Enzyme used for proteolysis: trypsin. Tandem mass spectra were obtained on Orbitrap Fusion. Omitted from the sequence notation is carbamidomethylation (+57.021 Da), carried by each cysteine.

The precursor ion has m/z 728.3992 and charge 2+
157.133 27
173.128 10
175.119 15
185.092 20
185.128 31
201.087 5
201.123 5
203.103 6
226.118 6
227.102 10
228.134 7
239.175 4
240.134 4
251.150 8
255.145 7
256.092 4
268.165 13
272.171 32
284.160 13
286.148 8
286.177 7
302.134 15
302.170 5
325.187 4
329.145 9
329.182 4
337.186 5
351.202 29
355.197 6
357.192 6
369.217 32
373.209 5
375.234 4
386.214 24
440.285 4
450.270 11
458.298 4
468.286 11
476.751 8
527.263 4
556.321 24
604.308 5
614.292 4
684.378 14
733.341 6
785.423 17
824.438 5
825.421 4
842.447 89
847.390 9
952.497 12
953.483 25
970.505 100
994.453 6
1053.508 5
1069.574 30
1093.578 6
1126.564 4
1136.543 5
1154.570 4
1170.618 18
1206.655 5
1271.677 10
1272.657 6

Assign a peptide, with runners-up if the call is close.
#1 ALTTVQGTQGINPR	confident

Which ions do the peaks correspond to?
157.133 a2, 173.128 int(TV-CO), 175.119 y1, 185.092 int(TT-H2O), 185.128 b2, 201.123 int(TV), 203.103 int(TT), 228.134 int(VQ), 255.145 y2-NH3, 268.165 b3-H2O, 272.171 y2, 284.160 int(TTV-H2O), 286.177 b3, 302.170 int(TTV), 325.187 int(INP), 329.182 int(TVQ), 369.217 b4-H2O, 386.214 y3, 468.286 b5-H2O, 476.751 y9-H2O++, 556.321 y5, 684.378 y6, 785.423 y7, 824.438 y8-H2O, 825.421 y8-NH3, 842.447 y8, 952.497 y9-H2O, 953.483 y9-NH3, 970.505 y9, 1069.574 y10, 1170.618 y11, 1271.677 y12

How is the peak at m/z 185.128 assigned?
m/z 185.128 corresponds to b2, i.e. the first 2 residues (AL), charge 1+.

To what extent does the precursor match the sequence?
Calculated m/z 728.3993 implies an error of -0.2 ppm.